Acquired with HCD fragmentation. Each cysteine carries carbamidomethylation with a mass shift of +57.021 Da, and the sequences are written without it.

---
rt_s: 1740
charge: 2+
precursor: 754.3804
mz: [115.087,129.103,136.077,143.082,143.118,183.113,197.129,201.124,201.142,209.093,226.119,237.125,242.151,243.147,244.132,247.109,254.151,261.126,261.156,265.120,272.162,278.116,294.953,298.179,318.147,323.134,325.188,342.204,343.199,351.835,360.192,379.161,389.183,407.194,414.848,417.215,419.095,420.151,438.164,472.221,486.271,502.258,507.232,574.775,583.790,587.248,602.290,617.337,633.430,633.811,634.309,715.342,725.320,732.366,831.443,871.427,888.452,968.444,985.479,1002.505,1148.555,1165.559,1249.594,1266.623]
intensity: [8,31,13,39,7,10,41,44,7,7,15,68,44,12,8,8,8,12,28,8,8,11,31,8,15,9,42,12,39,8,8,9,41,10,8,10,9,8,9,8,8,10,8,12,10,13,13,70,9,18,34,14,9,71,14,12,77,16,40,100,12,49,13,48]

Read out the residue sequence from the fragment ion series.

Neutral mass 1506.746 Da (precursor m/z 754.3804, 2+).

Stepping through the y ions from the C-terminus, beginning from water plus a proton (19.018):
y2 261.156: +242.138 = a gap that fits E + L/I, or K + N (order open)
y? 617.337: +356.181 = a stretch that the mass alone does not identify
y? 732.366: +115.029 = D
y? 831.443: +99.077 = V
y? 888.452: +57.009 = G
y? 1002.505: +114.053 = N
y? 1165.559: +163.054 = Y
y? 1266.623: +101.064 = T
Last y -> MH+ (whole peptide): 241.13 = a gap that fits L/I + Q (order open)

b ladder as read from the N-terminus, with a proton (1.007) as the base:
b2 143.082: +142.075 = maybe A + A
b3 242.151: +99.069 = V
b4 343.199: +101.048 = T

From these steps alone: <142.075>VTYNGVD<356.181><242.138>.

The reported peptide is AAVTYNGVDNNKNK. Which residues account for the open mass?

Gap 142.075 -> AA (142.074)
Gap 356.181 -> NNK (356.181)
Gap 242.138 -> NK (242.138)
The peptide's calculated mass is 1506.743 Da.

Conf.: very strong
Fragment annotation: a2 at 115.087 | y1-H2O at 129.103 | immonium Y at 136.077 | b2 at 143.082 | int. VT-H2O at 183.113 | int. VT at 201.124 | int. TY-CO at 237.125 | b3 at 242.151 | y2-H2O at 243.147 | y2-NH3 at 244.132 | int. TY-H2O at 247.109 | int. AVT-H2O at 254.151 | y2 at 261.156 | int. TY at 265.120 | int. AVT at 272.162 | int. YN at 278.116 | b4-H2O at 325.188 | b4 at 343.199 | int. TYN at 379.161 | int. DNNK at 472.221 | y4-NH3 at 486.271 | y10-NH3++ at 574.775 | b6-H2O at 602.290 | y5 at 617.337 | y11++ at 633.811 | y6-NH3 at 715.342 | y6 at 732.366 | y7 at 831.443 | y8-NH3 at 871.427 | y8 at 888.452 | y9-NH3 at 985.479 | y9 at 1002.505 | y10-NH3 at 1148.555 | y10 at 1165.559 | y11-NH3 at 1249.594 | y11 at 1266.623